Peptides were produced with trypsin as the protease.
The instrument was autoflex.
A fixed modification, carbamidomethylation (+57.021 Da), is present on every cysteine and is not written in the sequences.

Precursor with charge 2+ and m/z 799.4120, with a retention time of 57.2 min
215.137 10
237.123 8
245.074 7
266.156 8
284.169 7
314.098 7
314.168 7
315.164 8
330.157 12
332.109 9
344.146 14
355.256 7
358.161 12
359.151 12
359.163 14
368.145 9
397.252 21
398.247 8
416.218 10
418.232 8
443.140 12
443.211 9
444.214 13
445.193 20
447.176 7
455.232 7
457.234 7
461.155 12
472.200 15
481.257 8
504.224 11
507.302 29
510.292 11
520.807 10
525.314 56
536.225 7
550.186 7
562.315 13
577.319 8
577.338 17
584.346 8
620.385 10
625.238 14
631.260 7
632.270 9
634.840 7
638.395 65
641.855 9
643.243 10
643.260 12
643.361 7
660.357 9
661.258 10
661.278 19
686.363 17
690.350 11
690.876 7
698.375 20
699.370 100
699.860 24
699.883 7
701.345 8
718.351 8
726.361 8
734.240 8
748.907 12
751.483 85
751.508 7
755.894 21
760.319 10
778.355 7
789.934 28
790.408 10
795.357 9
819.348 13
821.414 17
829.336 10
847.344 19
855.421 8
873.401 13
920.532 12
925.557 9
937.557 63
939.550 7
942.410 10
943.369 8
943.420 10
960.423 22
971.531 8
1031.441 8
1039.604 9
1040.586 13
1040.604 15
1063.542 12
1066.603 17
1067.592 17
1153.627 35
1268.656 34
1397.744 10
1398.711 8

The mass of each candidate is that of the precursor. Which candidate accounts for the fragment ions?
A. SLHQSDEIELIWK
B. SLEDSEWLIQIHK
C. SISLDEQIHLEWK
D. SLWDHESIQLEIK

SLEDSEWLIQIHK, option B. Counting the matched b and y ions gives 3 for A, 17 for B, 3 for C and 3 for D.

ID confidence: 99%
Fragment assignments: 245.074: int ED, 284.169: y2, 314.098: int EDS-H2O, 332.109: int EDS, 358.161: int LED, 397.252: y3, 445.193: b4, 507.302: y4-H2O, 525.314: y4, 577.319: y9++, 634.840: y10++, 638.395: y5, 643.260: b6-H2O, 661.258: b6, 690.350: y11-H2O++, 726.361: b12++, 751.483: y6, 755.894: y12++, 790.408: prec-H2O++, 819.348: a7, 829.336: b7-H2O, 847.344: b7, 920.532: y7-NH3, 937.557: y7, 942.410: b8-H2O, 943.420: b8-H2O 13C, 960.423: b8, 1066.603: y8, 1153.627: y9, 1268.656: y10